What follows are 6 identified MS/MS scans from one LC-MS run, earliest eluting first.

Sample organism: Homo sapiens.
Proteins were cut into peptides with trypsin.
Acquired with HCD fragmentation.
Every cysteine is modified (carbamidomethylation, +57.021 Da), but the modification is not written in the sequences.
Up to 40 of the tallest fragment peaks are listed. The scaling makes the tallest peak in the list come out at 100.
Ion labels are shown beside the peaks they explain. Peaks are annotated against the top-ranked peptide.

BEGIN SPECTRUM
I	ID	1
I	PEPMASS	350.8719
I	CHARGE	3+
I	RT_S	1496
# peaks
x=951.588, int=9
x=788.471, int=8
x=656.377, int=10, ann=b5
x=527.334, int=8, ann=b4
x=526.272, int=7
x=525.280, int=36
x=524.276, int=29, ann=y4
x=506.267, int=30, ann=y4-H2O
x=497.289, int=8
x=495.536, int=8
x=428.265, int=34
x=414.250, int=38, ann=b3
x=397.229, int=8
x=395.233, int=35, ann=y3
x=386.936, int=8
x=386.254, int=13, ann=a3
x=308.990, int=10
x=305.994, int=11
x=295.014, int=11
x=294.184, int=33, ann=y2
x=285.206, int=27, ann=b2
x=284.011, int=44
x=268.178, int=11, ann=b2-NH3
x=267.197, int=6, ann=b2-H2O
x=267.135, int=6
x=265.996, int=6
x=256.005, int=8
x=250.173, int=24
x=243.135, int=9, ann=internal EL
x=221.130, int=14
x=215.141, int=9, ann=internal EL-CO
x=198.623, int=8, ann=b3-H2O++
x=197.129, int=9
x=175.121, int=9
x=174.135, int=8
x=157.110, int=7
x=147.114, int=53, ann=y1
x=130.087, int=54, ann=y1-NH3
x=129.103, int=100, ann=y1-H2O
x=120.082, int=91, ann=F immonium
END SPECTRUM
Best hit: RKELETFK
Estimated probability: 0.99
Elemental formula: C47H79N13O14 | Theoretical neutral mass: 1049.5869 Da | Precursor mass error: +6.6 ppm | Cleavages seen: 6 of 7

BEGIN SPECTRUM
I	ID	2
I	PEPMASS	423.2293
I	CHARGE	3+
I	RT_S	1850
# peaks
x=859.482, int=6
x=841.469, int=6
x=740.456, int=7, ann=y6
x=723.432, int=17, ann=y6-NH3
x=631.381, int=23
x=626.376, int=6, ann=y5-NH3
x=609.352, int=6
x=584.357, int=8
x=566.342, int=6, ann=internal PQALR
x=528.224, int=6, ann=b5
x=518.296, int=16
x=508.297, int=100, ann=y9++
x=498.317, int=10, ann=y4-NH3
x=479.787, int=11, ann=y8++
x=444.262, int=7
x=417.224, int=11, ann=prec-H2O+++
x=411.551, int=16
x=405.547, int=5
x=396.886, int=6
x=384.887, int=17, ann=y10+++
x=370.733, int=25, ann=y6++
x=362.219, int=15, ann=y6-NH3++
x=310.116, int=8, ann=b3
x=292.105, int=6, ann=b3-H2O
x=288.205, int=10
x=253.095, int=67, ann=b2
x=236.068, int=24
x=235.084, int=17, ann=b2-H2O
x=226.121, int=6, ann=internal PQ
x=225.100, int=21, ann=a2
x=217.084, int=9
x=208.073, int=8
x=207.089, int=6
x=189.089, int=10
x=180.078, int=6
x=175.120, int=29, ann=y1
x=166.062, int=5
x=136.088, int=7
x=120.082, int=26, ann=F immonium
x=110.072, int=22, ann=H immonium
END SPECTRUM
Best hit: DHGAFPQALRR
Estimated probability: 0.99
Elemental formula: C55H86N20O15 | Theoretical neutral mass: 1266.6582 Da | Precursor mass error: +6.2 ppm | Cleavages seen: 5 of 10

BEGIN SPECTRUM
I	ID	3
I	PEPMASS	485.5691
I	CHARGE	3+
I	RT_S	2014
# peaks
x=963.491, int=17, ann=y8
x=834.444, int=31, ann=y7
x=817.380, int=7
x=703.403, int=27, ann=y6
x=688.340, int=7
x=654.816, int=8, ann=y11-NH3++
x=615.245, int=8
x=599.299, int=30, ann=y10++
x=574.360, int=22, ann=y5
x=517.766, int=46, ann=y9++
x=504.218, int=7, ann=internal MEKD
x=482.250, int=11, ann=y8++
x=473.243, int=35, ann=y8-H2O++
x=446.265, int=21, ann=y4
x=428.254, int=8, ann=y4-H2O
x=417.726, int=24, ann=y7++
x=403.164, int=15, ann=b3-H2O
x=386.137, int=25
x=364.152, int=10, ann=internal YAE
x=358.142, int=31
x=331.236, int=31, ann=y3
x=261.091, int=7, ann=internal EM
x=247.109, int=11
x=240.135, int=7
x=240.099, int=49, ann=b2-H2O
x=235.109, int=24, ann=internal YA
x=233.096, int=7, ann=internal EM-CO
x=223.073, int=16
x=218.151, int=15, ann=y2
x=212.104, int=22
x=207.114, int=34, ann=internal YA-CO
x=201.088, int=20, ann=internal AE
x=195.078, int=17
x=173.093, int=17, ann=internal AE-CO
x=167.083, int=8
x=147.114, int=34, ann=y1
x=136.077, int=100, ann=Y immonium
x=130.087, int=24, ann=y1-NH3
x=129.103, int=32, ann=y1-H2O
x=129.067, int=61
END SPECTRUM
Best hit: EQYAEMEKDLAK
Estimated probability: 0.99
Elemental formula: C62H99N15O23S | Theoretical neutral mass: 1453.6759 Da | Precursor mass error: +6.6 ppm | Cleavages seen: 10 of 11

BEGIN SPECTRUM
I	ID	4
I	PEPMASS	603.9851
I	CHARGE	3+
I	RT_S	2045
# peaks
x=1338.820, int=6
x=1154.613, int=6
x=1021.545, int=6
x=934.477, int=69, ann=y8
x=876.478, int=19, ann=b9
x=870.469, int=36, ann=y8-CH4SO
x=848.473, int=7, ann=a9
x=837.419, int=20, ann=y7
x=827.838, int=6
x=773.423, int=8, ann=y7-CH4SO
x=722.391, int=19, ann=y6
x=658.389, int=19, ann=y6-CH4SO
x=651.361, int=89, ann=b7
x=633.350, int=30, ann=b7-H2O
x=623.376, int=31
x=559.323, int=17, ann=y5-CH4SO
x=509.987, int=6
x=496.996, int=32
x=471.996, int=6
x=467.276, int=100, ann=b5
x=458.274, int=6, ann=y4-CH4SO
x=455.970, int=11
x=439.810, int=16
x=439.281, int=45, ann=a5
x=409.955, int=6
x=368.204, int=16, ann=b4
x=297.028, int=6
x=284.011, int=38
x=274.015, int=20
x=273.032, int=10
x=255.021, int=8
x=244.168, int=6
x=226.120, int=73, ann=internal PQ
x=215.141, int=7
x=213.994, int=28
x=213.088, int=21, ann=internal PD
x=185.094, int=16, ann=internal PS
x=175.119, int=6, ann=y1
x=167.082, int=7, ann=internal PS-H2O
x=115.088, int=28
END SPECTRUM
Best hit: RGPGVPSPQPDVTM[+15.9949]LSR
Estimated probability: 0.90
Elemental formula: C76H128N24O25S | Theoretical neutral mass: 1808.9203 Da | Precursor mass error: +7.3 ppm | Cleavages seen: 7 of 16

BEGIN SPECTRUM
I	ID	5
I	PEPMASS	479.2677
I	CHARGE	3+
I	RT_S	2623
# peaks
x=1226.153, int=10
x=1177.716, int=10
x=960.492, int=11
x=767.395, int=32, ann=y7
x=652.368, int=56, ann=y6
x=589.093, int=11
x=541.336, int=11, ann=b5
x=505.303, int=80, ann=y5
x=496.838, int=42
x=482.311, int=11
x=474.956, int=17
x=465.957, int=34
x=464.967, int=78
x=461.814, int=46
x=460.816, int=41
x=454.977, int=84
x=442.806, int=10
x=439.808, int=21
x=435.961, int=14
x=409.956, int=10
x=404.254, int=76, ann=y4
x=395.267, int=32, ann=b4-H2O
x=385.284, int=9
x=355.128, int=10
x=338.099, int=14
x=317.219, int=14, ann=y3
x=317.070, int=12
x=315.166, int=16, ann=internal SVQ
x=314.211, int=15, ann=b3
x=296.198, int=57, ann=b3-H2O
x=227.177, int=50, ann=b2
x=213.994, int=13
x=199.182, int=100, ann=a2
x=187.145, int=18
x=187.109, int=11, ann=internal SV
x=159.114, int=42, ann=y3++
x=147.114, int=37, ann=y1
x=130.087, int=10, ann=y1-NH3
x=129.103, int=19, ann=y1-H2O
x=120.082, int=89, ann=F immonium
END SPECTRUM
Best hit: LLSVQQDFTSGLK
Estimated probability: 0.99
Elemental formula: C64H106N16O21 | Theoretical neutral mass: 1434.7718 Da | Precursor mass error: +6.6 ppm | Cleavages seen: 9 of 12

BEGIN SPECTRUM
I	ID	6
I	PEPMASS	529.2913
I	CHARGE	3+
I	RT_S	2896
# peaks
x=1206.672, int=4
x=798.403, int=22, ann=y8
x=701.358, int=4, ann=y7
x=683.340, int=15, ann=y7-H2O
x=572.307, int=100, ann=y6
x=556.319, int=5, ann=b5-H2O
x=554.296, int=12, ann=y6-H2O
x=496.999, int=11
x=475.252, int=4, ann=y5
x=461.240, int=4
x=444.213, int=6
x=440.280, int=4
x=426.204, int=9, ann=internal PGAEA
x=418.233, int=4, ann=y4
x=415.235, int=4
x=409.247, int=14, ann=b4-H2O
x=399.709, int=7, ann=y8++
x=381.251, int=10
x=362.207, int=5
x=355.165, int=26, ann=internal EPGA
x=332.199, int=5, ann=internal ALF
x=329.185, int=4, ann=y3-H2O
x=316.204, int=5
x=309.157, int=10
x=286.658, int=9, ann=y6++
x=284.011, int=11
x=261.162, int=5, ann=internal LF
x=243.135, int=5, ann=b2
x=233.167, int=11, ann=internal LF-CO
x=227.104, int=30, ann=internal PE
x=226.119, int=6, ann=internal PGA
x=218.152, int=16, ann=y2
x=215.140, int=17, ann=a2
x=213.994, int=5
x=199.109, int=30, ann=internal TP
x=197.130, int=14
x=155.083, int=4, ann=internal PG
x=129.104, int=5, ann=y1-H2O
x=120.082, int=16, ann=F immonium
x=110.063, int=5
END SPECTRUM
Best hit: ELALFLTPEPGAEAK
Estimated probability: 0.99
Elemental formula: C73H116N16O23 | Theoretical neutral mass: 1584.8399 Da | Precursor mass error: +7.6 ppm | Cleavages seen: 7 of 14